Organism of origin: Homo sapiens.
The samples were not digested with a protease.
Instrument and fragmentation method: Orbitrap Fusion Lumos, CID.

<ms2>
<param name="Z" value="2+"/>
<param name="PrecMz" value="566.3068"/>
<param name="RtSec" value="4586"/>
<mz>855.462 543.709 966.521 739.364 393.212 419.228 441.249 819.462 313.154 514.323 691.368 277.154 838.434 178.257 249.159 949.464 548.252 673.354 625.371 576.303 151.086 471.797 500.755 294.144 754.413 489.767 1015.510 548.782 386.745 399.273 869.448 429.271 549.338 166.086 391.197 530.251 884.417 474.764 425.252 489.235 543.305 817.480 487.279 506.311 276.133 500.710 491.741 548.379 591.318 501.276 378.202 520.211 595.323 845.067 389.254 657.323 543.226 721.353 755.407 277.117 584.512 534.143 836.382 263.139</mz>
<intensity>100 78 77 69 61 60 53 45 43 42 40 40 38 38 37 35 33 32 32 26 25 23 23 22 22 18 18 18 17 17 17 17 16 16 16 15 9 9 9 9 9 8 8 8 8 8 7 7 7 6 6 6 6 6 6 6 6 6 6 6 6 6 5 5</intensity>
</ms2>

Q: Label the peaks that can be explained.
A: y1 at 166.086, y2 at 313.154, y3 at 441.249, y5 at 625.371, y6 at 754.413, y7 at 855.462, b2 at 277.154, b3 at 378.202, b6 at 691.368, b7 at 819.462, b8 at 966.521, y7-NH3 at 838.434, y7-H2O²⁺ at 419.228, y8-H2O²⁺ at 500.755, b4-H2O at 489.235, b6-H2O at 673.354, b8-H2O²⁺ at 474.764, a2 at 249.159, int(IKF) at 389.254

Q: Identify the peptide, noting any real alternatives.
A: LYTEAIKFF
Confidence: near certain
Likely interfering peptide: IYPTTYVQF, charge 2, m/z 566.29; its peaks: y2 at 294.144, y3 at 393.212, b5 at 576.303, y5 at 657.323, b6 at 739.364